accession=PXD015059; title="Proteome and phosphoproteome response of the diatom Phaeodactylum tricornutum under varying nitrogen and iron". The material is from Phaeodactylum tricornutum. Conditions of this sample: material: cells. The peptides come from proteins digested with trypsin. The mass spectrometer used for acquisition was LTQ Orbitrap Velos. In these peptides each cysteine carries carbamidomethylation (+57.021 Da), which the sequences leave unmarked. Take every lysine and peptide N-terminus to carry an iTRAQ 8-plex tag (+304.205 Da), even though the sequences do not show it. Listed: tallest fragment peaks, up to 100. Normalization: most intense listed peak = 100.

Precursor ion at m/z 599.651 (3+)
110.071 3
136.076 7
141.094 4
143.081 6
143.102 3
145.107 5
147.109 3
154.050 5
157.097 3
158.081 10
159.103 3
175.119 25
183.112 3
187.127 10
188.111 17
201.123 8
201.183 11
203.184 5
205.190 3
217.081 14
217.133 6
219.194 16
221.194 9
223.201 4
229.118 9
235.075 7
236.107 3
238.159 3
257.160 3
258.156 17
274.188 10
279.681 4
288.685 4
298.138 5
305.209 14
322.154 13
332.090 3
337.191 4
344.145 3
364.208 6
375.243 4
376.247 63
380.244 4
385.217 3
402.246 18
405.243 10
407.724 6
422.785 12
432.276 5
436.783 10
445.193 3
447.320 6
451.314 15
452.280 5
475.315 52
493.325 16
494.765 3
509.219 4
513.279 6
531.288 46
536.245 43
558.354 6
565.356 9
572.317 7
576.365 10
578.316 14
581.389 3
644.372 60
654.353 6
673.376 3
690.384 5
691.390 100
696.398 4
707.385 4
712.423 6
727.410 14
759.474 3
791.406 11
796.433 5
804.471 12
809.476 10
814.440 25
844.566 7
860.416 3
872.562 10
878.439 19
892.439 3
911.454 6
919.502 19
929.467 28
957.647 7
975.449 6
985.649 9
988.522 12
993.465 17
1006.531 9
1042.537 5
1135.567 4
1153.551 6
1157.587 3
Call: AVTDLDSM[Oxidation]LEQVR, 99%
Calculated monoisotopic mass: 1795.9293 Da | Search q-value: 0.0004 | From protein: AAA+ ATPase domain-containing protein (PTTT1_LOCUS62, A0A8J9X0E9) | Location: 35-47 | Protein's organism: Phaeodactylum tricornutum | Stretches of unproven order: none
Annotation:
ion	m/z
y1+	175.119
y2+	274.188
y3+	402.246
y4+	531.288
y5+	644.372
y6+	791.406
y7+	878.439
y8+	993.465
b1+	376.247
b2+	475.315
b3+	576.365
b4+	691.390
b5+	804.471
b6+	919.502
b7+	1006.531
y2-NH3+	257.160
y3-NH3+	385.217
y4-H2O+	513.279
y6-CH4SO+	727.410
y7-CH4SO+	814.440
y7-H2O+	860.416
y8-CH4SO+	929.467
y8-H2O+	975.449
b3-H2O+	558.354
b4-H2O+	673.376
b7-H2O+	988.522
b8-H2O+	1135.567
a2+	447.320
precursor-CH4SO+++	578.316
internal VT-H2O	183.112
internal VT	201.123
internal TD	217.081
internal DL	229.118
internal SM[Oxidation]	235.075
internal DLD	344.145
internal TDLD	445.193